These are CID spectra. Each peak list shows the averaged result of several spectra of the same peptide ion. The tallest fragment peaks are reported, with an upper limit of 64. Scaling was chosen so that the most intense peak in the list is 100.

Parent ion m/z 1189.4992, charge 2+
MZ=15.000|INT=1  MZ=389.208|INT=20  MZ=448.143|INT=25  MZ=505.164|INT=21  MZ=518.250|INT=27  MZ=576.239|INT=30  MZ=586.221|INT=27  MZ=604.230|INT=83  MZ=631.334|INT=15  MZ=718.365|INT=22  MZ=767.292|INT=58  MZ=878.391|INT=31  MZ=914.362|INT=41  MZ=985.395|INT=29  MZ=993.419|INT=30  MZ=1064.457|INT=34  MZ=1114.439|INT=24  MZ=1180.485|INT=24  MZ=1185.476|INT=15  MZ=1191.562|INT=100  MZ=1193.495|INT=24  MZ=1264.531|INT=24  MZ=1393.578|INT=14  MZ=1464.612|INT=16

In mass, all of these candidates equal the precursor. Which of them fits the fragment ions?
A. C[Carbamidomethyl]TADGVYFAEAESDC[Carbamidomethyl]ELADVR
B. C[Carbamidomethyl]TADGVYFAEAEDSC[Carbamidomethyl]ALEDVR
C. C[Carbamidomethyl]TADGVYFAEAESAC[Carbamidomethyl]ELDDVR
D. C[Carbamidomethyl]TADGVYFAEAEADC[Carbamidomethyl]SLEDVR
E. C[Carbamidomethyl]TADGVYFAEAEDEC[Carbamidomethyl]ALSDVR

D, sequence C[Carbamidomethyl]TADGVYFAEAEADC[Carbamidomethyl]SLEDVR.

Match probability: 0.99
Peak annotations: 389.208 [y(3)], 518.250 [y(4)], 631.334 [y(5)], 718.365 [y(6)], 878.391 [y(7)], 993.419 [y(8)], 1064.457 [y(9)], 1193.495 [y(10)], 1264.531 [y(11)], 1393.578 [y(12)], 1464.612 [y(13)], 448.143 [b(4)], 505.164 [b(5)], 604.230 [b(6)], 767.292 [b(7)], 914.362 [b(8)], 985.395 [b(9)], 1114.439 [b(10)], 1185.476 [b(11)], 586.221 [b(6)-H2O], 576.239 [a(6)], 1180.485 [parent-H2O^2+]